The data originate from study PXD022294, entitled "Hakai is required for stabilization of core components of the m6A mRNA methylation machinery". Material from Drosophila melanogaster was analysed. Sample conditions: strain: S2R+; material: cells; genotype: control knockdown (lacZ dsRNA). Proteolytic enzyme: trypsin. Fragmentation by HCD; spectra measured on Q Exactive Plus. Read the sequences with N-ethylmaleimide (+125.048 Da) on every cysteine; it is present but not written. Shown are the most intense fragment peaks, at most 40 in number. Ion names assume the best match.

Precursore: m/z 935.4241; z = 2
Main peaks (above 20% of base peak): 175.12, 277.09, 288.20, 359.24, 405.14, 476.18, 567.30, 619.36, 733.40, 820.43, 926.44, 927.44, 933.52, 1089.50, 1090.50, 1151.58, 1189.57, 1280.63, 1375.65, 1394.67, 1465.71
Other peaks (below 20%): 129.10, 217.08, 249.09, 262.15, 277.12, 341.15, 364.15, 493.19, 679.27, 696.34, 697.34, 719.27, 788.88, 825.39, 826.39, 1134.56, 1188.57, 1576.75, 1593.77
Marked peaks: 175.12 is y1+; 288.20 is y2+; 359.24 is y3+; 619.36 is y5+; 733.40 is y6+; 820.43 is y7+; 933.52 is y8+; 1151.58 is y9+; 1280.63 is y10+; 1394.67 is y11+; 1465.71 is y12+; 1593.77 is y13+; 277.09 is b2+; 405.14 is b3+; 476.18 is b4+; 719.27 is b6+; 1134.56 is y9-NH3+; 1576.75 is y13-NH3+; 341.15 is b3-CH4SO+; 249.09 is a2+
Rank 1: M[Oxidation]EQANEW[Dioxidation]LSNPYALR, highly likely, 90%
Modified residues: oxidation on M1 and dioxidation on W7
Chemical formula: C80H120N22O28S
Calculated mass: 1868.8363 Da
Precursor mass error: -1.4 ppm
Intensity explained: 62%
Organism: Drosophila melanogaster